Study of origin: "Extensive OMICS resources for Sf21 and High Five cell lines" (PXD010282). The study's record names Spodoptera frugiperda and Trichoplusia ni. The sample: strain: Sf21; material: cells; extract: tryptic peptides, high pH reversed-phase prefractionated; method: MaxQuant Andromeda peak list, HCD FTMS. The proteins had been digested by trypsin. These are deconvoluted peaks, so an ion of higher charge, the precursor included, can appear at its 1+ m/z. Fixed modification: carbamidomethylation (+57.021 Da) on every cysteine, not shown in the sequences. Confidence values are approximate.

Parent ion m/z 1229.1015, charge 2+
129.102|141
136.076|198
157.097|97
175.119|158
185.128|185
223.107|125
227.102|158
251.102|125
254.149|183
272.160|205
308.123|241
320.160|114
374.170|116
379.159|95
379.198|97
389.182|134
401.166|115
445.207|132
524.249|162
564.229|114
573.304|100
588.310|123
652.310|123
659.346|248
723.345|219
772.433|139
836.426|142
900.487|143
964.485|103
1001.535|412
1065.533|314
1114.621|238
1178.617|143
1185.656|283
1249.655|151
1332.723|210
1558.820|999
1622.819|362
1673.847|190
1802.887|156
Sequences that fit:
1. LASYGVEDPEFAITQLAQTTM(+15.99)R - 0.99
Mods: oxidation on M21
Precursor mass error: -0.4 ppm
Explained intensity: 87%
Backbone bonds with an ion: 12 of 21
Order not fixed by the main ion series: L1-A2, Y4-D8, P9-F11, T19-M21
Assignments:
129.102|141 [?]
136.076|198 [immonium Y]
157.097|97 [?]
175.119|158 [y1]
185.128|185 [b2]
223.107|125 [?]
227.102|158 [?]
251.102|125 [?]
254.149|183 [b3-H2O]
272.160|205 [b3]
308.123|241 [internal SYG]
320.160|114 [internal YGV]
374.170|116 [internal PEF]
379.159|95 [internal ASYG]
379.198|97 [?]
389.182|134 [?]
401.166|115 [internal GVED]
445.207|132 [internal PEFA]
524.249|162 [y4]
564.229|114 [?]
573.304|100 [b6-H2O]
588.310|123 [y5-CH4SO]
652.310|123 [y5]
659.346|248 [y6-CH4SO]
723.345|219 [y6]
772.433|139 [y7-CH4SO]
836.426|142 [y7]
900.487|143 [y8-CH4SO]
964.485|103 [y8]
1001.535|412 [y9-CH4SO]
1065.533|314 [y9]
1114.621|238 [y10-CH4SO]
1178.617|143 [y10]
1185.656|283 [y11-CH4SO]
1249.655|151 [y11]
1332.723|210 [y12-CH4SO]
1558.820|999 [y14-CH4SO]
1622.819|362 [y14]
1673.847|190 [y15-CH4SO]
1802.887|156 [y16-CH4SO]